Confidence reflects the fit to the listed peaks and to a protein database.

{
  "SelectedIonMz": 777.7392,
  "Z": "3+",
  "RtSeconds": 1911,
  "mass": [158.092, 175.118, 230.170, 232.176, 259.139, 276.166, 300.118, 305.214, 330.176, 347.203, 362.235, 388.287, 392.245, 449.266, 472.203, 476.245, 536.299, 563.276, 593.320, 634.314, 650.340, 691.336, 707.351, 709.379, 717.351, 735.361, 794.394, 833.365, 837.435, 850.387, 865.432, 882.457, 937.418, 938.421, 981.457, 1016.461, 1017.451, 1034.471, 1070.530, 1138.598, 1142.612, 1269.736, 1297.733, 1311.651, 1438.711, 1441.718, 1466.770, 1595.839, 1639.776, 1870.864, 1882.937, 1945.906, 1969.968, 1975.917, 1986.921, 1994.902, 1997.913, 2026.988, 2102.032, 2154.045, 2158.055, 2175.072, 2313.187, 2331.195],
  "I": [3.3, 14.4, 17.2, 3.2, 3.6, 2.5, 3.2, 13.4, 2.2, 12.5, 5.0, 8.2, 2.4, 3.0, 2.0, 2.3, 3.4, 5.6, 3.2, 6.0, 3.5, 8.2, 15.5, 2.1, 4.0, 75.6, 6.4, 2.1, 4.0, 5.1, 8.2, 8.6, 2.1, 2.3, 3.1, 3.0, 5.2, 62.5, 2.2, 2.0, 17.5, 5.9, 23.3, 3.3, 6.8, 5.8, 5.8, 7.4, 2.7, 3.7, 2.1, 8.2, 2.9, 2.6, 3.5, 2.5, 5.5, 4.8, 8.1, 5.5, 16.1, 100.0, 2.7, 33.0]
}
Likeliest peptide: [TMTpro]-GSSGGSGAK[TMTpro]PSDTASEATR
Posterior probability: 99%
PTMs: a TMTpro tag on the N-terminus and a TMTpro tag on K9 | Mass error: -0.1 ppm | From protein: Eukaryotic translation initiation factor 4 gamma 1 (Eif4g1, Q6NZJ6) | Position in protein: 1100-1118 | Protein's organism: Mus musculus | Order not fixed by the main ion series: S6-G7
Fragment annotation: y1+ = 175.118, y2+ = 276.166, y3+ = 347.203, y4+ = 476.245, y5+ = 563.276, y6+ = 634.314, y7+ = 735.361, y8+ = 850.387, y9+ = 937.418, y10+ = 1034.471, y11+ = 1466.770, y17+ = 1882.937, y18+ = 1969.968, b1+ = 362.235, b2+ = 449.266, b3+ = 536.299, b4+ = 593.320, b5+ = 650.340, b7+ = 794.394, b8+ = 865.432, b9+ = 1297.733, y1-NH3+ = 158.092, y2-NH3+ = 259.139, y3-NH3+ = 330.176, y7-H2O+ = 717.351, y8-NH3+ = 833.365, y10-H2O+ = 1016.461, y10-NH3+ = 1017.451, b18-NH3++ = 1070.530, a8+ = 837.435, a9+ = 1269.736, p+ = 2331.195, internal PSD = 300.118, internal PSDTA = 472.203, intact tag = 305.214, y9+ M+1 = 938.421

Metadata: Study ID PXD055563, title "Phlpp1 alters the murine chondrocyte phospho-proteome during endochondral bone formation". The sample derives from Mus musculus. Experimental condition: material: chondrocytes; extract: total protein (unenriched); fraction: 11. The digest was prepared with trypsin. Instrument | Orbitrap Fusion Lumos.